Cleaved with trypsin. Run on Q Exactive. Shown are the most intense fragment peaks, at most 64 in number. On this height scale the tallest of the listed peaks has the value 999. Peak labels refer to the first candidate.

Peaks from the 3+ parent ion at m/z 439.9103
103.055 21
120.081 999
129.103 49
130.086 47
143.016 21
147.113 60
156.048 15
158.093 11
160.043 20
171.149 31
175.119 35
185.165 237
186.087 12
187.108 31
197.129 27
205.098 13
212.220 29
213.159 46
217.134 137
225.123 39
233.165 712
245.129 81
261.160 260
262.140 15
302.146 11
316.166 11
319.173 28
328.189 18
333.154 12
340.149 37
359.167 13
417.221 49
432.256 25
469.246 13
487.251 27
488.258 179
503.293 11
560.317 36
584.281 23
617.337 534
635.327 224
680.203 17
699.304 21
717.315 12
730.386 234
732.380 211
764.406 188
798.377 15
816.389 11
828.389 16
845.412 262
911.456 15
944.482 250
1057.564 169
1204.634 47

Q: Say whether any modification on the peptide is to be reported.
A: No, none.

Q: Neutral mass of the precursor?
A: 1316.709 Da, found by subtracting 1.00728 from the m/z and multiplying the difference by 3.

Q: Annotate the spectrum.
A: y1 (147.11), y2 (262.14), y4 (487.25), y6 (730.39), y7 (845.41), y8 (944.48), y9 (1057.56), y10 (1204.63), b2 (261.16), y1-H2O (129.10), y1-NH3 (130.09), y4-H2O (469.25), y7-NH3 (828.39), a2 (233.17), internal LV-CO (185.17), internal LV (213.16), internal LVD (328.19), internal DSR (359.17), imm. F (120.08)

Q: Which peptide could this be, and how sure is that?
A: LFLVDSRPQDK (confidence 99%)

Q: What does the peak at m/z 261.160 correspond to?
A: Assignment for m/z 261.160: b2, i.e. the first 2 residues (LF), charge 1+.

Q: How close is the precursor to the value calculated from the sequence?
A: The m/z should be 439.9102 in theory, so the error is +0.2 ppm.